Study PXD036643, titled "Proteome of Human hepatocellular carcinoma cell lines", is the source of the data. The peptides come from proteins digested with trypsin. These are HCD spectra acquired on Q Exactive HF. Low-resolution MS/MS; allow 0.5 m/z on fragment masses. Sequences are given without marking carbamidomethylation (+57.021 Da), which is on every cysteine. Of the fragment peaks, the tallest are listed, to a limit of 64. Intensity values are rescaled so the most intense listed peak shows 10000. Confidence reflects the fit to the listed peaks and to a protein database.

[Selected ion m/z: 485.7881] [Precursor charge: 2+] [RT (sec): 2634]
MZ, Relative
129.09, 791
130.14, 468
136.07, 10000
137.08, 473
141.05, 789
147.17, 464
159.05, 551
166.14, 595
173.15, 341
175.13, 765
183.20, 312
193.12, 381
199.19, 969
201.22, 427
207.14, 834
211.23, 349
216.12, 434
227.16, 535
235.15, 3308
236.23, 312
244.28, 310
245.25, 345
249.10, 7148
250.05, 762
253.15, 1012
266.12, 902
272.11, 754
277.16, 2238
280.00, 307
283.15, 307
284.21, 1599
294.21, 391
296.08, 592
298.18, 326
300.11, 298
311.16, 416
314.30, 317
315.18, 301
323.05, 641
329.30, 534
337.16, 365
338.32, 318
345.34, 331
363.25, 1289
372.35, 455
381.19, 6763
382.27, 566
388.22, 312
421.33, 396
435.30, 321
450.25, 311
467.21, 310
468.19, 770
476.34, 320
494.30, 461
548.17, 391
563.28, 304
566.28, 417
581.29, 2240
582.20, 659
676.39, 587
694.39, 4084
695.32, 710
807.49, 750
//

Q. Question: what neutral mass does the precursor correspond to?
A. Using (m/z − 1.00728) × 2, the mass is 969.562 Da.

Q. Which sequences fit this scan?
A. YLLSLPHK, probability 99%

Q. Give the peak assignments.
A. 129.09 (y1-H2O) | 147.17 (y1) | 249.10 (a2) | 266.12 (y2-H2O) | 277.16 (b2) | 284.21 (y2) | 363.25 (y3-H2O) | 381.19 (y3) | 382.27 (y3 iso1) | 494.30 (y4) | 563.28 (y5-H2O) | 581.29 (y5) | 582.20 (y5 iso1) | 676.39 (y6-H2O) | 694.39 (y6) | 695.32 (y6 iso1) | 807.49 (y7)

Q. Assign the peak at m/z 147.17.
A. Ion: y1. m/z: 147.17. Corresponds to the last residue (K), charge 1+.

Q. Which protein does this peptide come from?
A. Mitogen-activated protein kinase 1 (MAPK1, P28482), residues 263 to 270.